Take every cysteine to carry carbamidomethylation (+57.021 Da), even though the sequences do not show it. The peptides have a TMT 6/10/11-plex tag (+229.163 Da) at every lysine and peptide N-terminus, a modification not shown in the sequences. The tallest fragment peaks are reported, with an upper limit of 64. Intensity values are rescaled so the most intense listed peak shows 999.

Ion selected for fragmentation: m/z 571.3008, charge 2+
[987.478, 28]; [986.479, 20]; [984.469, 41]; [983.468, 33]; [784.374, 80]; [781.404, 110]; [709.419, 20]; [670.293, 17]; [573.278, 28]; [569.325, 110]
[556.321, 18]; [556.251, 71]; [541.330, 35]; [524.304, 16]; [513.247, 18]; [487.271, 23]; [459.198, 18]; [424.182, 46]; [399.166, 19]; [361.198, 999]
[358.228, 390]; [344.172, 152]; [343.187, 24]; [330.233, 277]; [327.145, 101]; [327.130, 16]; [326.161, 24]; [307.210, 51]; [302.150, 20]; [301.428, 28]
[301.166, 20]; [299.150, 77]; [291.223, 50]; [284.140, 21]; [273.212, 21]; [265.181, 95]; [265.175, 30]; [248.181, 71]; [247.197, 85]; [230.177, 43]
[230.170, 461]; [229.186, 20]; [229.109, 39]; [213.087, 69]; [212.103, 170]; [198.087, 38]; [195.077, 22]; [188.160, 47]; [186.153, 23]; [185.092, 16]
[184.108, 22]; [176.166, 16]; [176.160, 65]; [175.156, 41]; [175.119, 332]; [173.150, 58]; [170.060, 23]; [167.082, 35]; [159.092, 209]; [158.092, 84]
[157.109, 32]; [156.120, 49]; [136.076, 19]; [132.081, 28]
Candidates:
  QPNPDWR, fairly confident, 90%
PTMs: only the fixed ones; Precursor mass error: -0.7 ppm; Explained intensity: 72%; Backbone bonds with an ion: 4 of 6; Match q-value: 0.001; Precursor neutral mass: 1140.587 Da; Stretches of unproven order: P2-N3, P4-D5
Peak identities: 157.109 = y1-18; 158.092 = y1-17; 159.092 = imm(W); 175.119 = y1; 184.108 = internal PN-28; 185.092 = internal PD-28; 212.103 = internal PN; 213.087 = internal PD; 230.170 = tag ion; 327.130 = internal NPD; 330.233 = a1; 343.187 = y2-18; 344.172 = y2-17; 358.228 = b1; 361.198 = y2; 399.166 = internal PDW; 424.182 = internal PNPD; 459.198 = y3-17; 541.330 = a3; 556.251 = y4-17; 569.325 = b3; 573.278 = y4; 670.293 = y5-17; 781.404 = b5; 784.374 = y6

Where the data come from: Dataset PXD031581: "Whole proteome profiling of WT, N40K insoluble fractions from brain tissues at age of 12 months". Sample species: Mus musculus. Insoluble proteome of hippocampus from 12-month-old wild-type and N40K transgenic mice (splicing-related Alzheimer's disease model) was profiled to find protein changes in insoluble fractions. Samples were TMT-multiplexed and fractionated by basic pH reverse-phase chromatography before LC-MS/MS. Recorded for this sample: run type: fraction series; material: hippocampus; time: 12 months of age; extract: RIPA-insoluble fraction (8 M urea, 2% SDS); tmt mix: wild type and N40K transgenic; fraction: 32. Digestion protease: trypsin. The measurements used Q Exactive HF as the mass spectrometer and HCD for fragmentation.